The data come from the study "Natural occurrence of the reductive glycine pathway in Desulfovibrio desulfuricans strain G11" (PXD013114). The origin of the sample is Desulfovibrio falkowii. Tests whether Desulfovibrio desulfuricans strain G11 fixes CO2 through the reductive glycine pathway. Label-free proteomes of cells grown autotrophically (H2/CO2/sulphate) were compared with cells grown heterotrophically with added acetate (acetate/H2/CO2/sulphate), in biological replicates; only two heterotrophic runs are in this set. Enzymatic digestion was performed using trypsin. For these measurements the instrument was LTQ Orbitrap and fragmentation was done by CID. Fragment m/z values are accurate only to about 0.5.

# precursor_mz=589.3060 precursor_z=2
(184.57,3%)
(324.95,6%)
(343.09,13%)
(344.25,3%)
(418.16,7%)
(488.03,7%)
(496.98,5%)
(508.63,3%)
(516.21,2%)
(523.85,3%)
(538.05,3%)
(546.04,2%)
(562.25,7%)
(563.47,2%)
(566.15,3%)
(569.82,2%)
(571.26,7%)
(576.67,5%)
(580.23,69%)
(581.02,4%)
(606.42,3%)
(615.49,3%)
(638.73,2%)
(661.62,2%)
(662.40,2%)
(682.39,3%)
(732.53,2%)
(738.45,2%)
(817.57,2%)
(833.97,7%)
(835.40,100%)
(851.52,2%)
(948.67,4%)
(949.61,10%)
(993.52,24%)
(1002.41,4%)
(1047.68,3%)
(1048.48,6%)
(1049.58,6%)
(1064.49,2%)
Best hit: IAGTPSSTGTASK [90%]
Mods: none
Monoisotopic mass: 1176.5986 Da
Precursor mass error: -1.0 ppm
Share of listed intensity explained: 63%
Cleavages seen: 4 of 12
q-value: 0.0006
Taxon: Desulfovibrio falkowii
Assigned peaks:
m/z 343.09: b4
m/z 418.16: y9(2+)
m/z 580.23: precursor-H2O(2+)
m/z 738.45: y8
m/z 835.40: y9
m/z 993.52: y11
m/z 1064.49: y12